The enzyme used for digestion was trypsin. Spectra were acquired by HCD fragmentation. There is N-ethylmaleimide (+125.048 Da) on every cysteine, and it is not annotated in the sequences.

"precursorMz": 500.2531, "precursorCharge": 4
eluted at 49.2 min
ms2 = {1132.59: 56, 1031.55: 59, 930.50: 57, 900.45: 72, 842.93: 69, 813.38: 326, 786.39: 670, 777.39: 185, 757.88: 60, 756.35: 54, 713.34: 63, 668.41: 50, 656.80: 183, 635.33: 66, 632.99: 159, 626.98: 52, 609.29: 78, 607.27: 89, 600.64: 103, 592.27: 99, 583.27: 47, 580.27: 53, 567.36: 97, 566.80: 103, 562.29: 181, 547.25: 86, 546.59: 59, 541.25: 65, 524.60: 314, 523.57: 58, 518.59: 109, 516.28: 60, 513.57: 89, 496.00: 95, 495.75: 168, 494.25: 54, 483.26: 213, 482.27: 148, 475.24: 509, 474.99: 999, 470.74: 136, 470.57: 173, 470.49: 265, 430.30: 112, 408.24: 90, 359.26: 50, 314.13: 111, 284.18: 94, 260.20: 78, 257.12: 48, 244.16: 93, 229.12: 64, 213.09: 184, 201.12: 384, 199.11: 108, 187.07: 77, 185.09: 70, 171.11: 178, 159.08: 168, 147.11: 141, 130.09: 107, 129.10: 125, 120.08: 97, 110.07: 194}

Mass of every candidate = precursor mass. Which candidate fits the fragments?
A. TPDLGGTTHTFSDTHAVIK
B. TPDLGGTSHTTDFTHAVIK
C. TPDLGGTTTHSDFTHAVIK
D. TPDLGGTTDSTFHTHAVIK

Answer: B
b and y ions that find a matching peak: 20 for A, 28 for B, 23 for C and 20 for D.

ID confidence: high, 99%
Annotated peaks: y18(4+) at 474.99; y15(2+) at 786.39; y18(4+) M+1 at 475.24; internal DL-CO at 201.12; y15(3+) at 524.60; Imm-H at 110.07; y15-H2O(2+) at 777.39; internal PD at 213.09; y16(3+) at 562.29; a2 at 171.11; internal GT at 159.08; precursor-H2O(4+) at 495.75; y18(3+) at 632.99; y1 at 147.11; y1-H2O at 129.10; y4 at 430.30; b3 at 314.13; b2 at 199.11; y1-NH3 at 130.09; y10(2+) at 566.80; y17(3+) at 600.64; b12(2+) at 592.27; y5 at 567.36; Imm-F at 120.08; precursor-NH3(4+) at 496.00; y5(2+) at 284.18; y7(2+) at 408.24; b16(3+) at 547.25; y2 at 260.20; y17(2+) at 900.45; internal PD-CO at 185.09; y16(2+) at 842.93; y11(2+) at 635.33; internal DL at 229.12; y9(2+) at 516.28; y14(2+) at 757.88; y9 at 1031.55; b15(3+) at 523.57; y8 at 930.50; y10 at 1132.59; b17(3+) at 580.27; y3 at 359.26; y6 at 668.41